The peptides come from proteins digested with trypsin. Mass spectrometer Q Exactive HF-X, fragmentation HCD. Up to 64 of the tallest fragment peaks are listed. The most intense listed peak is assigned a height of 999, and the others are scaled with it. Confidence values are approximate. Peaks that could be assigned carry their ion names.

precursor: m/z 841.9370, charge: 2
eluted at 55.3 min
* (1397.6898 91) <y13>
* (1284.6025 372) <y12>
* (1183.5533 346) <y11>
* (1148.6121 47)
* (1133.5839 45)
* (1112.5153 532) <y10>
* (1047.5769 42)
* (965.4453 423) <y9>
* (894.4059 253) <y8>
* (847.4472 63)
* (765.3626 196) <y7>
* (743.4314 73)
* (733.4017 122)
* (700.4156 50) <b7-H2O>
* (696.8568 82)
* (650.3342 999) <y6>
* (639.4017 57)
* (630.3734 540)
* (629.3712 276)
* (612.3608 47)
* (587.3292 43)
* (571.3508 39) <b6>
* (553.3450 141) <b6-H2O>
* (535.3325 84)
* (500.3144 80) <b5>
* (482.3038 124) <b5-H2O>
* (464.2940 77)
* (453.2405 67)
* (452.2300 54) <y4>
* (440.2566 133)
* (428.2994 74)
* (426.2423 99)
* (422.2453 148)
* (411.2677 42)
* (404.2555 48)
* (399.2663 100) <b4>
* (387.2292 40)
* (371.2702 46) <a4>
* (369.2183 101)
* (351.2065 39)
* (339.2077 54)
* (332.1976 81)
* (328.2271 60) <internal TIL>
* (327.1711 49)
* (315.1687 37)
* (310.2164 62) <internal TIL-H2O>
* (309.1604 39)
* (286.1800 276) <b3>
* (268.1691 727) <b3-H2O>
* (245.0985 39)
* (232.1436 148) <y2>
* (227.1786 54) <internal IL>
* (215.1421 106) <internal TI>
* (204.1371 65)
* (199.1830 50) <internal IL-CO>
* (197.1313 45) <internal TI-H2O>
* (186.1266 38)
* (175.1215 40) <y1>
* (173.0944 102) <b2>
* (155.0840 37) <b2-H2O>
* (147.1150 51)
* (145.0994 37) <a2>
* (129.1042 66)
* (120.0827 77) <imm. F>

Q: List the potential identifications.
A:
1) ATILTAFAEDPTGYGR	0.99

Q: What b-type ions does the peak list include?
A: b2, b3, b4, b5 and b6.

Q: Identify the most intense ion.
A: Ion y6 is the peak at m/z 650.3342: the last 6 residues (PTGYGR), charge 1+.